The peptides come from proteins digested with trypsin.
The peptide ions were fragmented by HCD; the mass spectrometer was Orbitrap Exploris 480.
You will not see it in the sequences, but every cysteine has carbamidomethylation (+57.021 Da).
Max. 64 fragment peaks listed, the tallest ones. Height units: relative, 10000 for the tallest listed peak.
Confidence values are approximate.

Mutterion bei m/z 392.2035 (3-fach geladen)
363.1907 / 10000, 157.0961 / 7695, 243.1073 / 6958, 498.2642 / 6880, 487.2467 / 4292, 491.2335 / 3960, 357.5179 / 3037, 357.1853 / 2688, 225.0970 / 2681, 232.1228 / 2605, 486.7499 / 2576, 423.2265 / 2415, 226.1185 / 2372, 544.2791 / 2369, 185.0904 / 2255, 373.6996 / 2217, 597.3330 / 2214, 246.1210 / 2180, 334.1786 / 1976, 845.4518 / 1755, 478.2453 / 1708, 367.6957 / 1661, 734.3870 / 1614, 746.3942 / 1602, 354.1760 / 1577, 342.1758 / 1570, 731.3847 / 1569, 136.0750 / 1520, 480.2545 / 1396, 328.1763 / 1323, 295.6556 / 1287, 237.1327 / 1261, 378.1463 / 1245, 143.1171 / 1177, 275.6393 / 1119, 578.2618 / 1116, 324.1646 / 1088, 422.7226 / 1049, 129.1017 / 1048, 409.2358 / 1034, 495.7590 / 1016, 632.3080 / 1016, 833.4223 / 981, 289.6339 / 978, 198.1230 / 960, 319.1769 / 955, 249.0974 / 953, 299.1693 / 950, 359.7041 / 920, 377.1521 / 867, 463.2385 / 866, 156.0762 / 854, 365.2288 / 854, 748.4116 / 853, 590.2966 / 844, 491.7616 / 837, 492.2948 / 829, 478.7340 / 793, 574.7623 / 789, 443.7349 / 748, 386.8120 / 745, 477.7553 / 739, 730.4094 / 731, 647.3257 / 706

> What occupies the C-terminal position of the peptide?
Serine, symbol S.

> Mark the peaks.
243.1073	y2 +HS
342.1758	y3 +V
498.2642	y5 +GV
597.3330	y6 +V
299.1693	y6++
734.3870	y7 +H
367.6957	y7++
495.7590	y9++ +QQ
544.2791	y10++ +P
363.1907	y10+++
185.0904	b2 +SP
578.2618	b5 +QQH
289.6339	b5++
833.4223	b8 +VGV
225.0970	y2-H2O
324.1646	y3-H2O
423.2265	y4-H2O
480.2545	y5-H2O
422.7226	y8-H2O++
486.7499	y9-H2O++
487.2467	y9-NH3++
157.0961	a2
198.1230	internal PQ-CO
226.1185	internal PQ
237.1327	internal HV
354.1760	internal PQQ
491.2335	internal PQQH
590.2966	internal PQQHV
647.3257	internal PQQHVG

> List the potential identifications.
SPQQHVGVVHS
Certainty: high, 99%
Could also be: none in contention